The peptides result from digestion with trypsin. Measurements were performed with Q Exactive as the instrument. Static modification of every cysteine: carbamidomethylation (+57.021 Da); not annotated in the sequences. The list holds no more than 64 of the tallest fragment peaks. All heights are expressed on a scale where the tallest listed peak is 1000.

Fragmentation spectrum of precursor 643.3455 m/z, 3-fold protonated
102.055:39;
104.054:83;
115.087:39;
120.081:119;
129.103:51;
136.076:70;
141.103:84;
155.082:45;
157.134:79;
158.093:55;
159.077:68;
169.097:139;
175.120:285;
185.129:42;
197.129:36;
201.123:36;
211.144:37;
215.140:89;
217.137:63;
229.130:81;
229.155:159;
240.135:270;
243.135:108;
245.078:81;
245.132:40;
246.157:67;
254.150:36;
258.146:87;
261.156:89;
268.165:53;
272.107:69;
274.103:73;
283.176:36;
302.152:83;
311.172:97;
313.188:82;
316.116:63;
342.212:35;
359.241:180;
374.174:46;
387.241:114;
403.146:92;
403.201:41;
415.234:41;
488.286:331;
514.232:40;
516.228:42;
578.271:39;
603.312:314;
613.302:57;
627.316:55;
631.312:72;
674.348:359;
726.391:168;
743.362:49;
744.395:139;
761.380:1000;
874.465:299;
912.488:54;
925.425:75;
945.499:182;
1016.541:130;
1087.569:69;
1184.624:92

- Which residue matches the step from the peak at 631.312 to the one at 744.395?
  A residue mass of 113.084, that of leucine or isoleucine (L/I), matches the observed gap of 113.083.

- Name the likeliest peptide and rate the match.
  VGTMIELPAAALSADEIAR
Confidence: 99%

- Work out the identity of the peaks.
  175.120 = y1 +R | 246.157 = y2 +A | 359.241 = y3 +I | 488.286 = y4 +E | 603.312 = y5 +D | 674.348 = y6 +A | 761.380 = y7 +S | 874.465 = y8 +L | 945.499 = y9 +A | 1016.541 = y10 +A | 1087.569 = y11 +A | 1184.624 = y12 +P | 258.146 = b3 +VGT | 631.312 = b6 +MIE | 744.395 = b7 +L | 912.488 = b9 +PA | 158.093 = y1-NH3 | 229.130 = y2-NH3 | 342.212 = y3-NH3 | 240.135 = b3-H2O | 613.302 = b6-H2O | 726.391 = b7-H2O | 129.103 = a2 | 141.103 = int. PA-CO | 157.134 = int. AL-CO | 159.077 = int. GT | 169.097 = int. PA | 185.129 = int. AL | 201.123 = int. LS | 211.144 = int. LP | 215.140 = int. IE-CO | 217.137 = int. MI-CO | 243.135 = int. IE | 245.078 = int. DE | 245.132 = int. MI | 274.103 = int. SAD | 311.172 = int. PAAA | 316.116 = int. ADE | 374.174 = int. MIE | 403.146 = int. SADE | 403.201 = int. GTMI | 102.055 = immonium E | 104.054 = immonium M

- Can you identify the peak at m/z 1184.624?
  The signal at m/z 1184.624 is annotated y12: the last 12 residues (PAAALSADEIAR), charge 1+.

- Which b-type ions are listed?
  b3, b6, b7 and b9.

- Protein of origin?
  Pyruvate, phosphate dikinase (FUT82_10535, A0AAE6IU69, Treponema phagedenis), residues 745 to 763; number of other genes with the same peptide: 1.